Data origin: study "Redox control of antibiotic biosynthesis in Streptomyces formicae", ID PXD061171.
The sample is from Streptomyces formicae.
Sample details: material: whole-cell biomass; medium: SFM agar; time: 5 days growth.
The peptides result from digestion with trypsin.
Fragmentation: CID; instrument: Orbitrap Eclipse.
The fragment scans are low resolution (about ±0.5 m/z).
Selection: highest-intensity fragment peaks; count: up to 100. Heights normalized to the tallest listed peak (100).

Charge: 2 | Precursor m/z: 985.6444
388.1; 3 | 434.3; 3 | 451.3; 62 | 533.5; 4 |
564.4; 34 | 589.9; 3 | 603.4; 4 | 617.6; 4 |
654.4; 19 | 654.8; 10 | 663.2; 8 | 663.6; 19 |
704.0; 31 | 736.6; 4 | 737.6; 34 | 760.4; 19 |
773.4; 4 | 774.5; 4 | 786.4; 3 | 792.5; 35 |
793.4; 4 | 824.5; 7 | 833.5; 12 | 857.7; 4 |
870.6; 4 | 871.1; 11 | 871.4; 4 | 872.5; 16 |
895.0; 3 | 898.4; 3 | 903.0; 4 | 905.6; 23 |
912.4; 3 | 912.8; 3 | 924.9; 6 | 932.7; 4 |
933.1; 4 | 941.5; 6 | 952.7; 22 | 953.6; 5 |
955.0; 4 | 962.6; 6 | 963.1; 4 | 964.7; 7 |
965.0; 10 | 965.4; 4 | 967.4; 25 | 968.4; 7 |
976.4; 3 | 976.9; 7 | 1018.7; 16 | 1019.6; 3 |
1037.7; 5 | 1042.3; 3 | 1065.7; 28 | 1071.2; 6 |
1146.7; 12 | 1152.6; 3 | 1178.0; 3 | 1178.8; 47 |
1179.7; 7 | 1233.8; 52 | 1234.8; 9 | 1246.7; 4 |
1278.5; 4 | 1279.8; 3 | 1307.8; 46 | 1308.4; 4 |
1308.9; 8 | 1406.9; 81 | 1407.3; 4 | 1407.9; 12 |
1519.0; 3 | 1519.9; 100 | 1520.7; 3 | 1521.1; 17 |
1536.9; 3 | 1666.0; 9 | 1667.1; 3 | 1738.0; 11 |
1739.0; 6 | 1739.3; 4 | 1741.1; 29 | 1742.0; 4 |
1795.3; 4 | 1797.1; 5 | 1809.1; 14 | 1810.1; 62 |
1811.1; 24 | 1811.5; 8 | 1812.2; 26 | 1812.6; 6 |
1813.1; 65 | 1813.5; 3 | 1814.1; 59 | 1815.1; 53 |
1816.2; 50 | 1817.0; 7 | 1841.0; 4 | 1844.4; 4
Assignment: (+304.21)-K(+304.21)SQLIEVIK(+304.21) [0.99]
PTMs: a TMTpro tag on the N-terminus, a TMTpro tag on K1 and a TMTpro tag on K9; Elemental formula: C72[13C]21H163N15[15N]6O23; Theoretical neutral mass: 1969.2757 Da; Precursor mass error: -0.8 ppm; Share of listed intensity explained: 49%; Cleavages seen: 8 of 8; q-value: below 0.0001; Precursor neutral mass: 1969.274 Da
Peak annotations:
451.3 → y(1)+
564.4 → y(2)+
663.6 → y(3)+
792.5 → y(4)+
905.6 → y(5)+
1018.7 → y(6)+
1146.7 → y(7)+
1233.8 → y(8)+
737.6 → b(1)+
824.5 → b(2)+
952.7 → b(3)+
1065.7 → b(4)+
1178.8 → b(5)+
1307.8 → b(6)+
654.4 → b(6)++
1406.9 → b(7)+
704.0 → b(7)++
1519.9 → b(8)+
760.4 → b(8)++
434.3 → y(1)-NH3+
774.5 → y(4)-H2O+
1037.7 → a(4)+
1279.8 → a(6)+
793.4 → y(4)+ isotope
953.6 → b(3)+ isotope
1019.6 → y(6)+ isotope
1179.7 → b(5)+ isotope
1234.8 → y(8)+ isotope